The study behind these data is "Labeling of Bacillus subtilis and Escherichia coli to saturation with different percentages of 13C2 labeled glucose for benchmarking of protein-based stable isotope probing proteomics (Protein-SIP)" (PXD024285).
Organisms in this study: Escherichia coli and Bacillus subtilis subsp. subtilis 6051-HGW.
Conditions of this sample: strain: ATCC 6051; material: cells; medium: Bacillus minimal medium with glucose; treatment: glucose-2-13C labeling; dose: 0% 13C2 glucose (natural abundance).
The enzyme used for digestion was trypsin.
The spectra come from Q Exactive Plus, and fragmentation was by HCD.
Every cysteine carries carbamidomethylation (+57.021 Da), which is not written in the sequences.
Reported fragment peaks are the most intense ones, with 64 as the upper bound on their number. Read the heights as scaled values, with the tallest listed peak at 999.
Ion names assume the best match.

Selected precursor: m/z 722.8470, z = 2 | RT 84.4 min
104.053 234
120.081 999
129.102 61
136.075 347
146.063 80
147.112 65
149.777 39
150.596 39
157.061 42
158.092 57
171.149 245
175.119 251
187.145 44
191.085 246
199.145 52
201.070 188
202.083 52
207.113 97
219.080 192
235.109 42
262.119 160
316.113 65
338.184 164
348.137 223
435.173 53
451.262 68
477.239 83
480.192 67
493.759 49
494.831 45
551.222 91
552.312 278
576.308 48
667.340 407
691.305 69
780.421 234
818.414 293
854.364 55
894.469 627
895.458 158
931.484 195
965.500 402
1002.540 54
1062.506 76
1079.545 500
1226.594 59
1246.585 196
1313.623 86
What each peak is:
| m/z | ion |
|---|---|
| 175.119 | y1 |
| 338.184 | y2 |
| 451.262 | y3 |
| 552.312 | y4 |
| 667.340 | y5 |
| 780.421 | y6 |
| 894.469 | y7 |
| 965.500 | y8 |
| 1079.545 | y9 |
| 1226.594 | y10 |
| 1313.623 | y11 |
| 219.080 | b2 |
| 480.192 | b4 |
| 551.222 | b5 |
| 158.092 | y1-NH3 |
| 1062.506 | y9-NH3 |
| 201.070 | b2-H2O |
| 348.137 | b3-H2O |
| 191.085 | a2 |
| 207.113 | int. SF-CO |
| 235.109 | int. SF |
| 262.119 | int. FN |
| 104.053 | Imm-M |
| 120.081 | Imm-F |
| 136.075 | Imm-Y |
Call: MSFNANLDTLYR - very high
Elemental formula: C63H97N17O20S | Theoretical neutral mass: 1443.6816 Da | Species: Bacillus subtilis | Neutral mass: 1443.679 Da